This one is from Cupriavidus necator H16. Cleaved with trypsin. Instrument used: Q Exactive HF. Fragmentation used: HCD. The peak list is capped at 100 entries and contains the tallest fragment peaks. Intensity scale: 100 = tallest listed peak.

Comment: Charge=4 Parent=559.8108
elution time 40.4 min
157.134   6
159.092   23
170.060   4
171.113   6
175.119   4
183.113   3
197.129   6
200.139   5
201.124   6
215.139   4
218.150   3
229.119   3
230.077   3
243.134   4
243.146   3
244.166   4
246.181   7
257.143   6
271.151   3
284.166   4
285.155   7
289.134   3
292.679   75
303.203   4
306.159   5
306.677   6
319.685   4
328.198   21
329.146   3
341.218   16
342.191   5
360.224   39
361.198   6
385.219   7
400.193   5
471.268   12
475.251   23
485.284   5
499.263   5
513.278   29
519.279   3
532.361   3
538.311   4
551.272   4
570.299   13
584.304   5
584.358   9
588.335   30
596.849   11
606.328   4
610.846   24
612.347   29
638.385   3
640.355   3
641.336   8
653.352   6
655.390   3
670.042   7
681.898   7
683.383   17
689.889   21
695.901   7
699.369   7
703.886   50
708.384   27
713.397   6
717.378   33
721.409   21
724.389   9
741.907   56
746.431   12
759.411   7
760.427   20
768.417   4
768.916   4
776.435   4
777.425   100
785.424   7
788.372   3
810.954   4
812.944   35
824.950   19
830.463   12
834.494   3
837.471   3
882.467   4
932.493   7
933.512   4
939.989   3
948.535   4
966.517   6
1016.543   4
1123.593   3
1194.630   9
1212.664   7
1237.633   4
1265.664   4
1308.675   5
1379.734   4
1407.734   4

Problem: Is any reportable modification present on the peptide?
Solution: None.

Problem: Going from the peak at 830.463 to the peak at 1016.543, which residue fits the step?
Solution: The peaks are 186.080 apart, matching tryptophan (W) with residue mass 186.079.

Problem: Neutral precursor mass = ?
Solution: Applying (m/z − 1.00728) × 4 yields 2235.214 Da.

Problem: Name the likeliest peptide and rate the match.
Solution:
#1 IDRQVAAGGRPVWLEIDGGVK [0.99]

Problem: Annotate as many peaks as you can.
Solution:
mz,ion
159.092,immonium W
171.113,VA internal
197.129,PV internal
201.124,a2
215.139,LE-28 internal
229.119,b2
230.077,DGG internal
243.134,LE internal
246.181,y2
257.143,b4^2
271.151,GGR internal
303.203,y3
306.677,b5^2
329.146,DGGV internal
342.191,b6^2
360.224,y4
385.219,b3
400.193,DRQ internal
475.251,y5
485.284,a4
499.263,DRQV internal
513.278,b4
588.335,y6
610.846,b12^2
612.347,b5
655.390,a6
670.042,y19^3
683.383,b6
699.369,y7-18
703.886,b13^2
708.384,y20^3
713.397,y13^2
717.378,y7
741.907,y14^2
760.427,b14^2
768.417,y15-18^2
768.916,y15-17^2
777.425,y15^2
812.944,y16^2
824.950,b15^2
830.463,y8
1016.543,y9
1212.664,y11

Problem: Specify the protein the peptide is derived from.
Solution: Ribulose-phosphate 3-epimerase 2 (rpe2, Q04539), residues 176 to 196.

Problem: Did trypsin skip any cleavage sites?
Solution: 1 (after R3).

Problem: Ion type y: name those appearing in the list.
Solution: y2, y3, y4, y5, y6, y7, y8, y9, y11, y13, y14, y15, y16, y19 and y20.

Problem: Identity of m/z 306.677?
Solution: The ion observed at m/z 306.677 is b5^2. It represents the first 5 residues (IDRQV), charge 2+.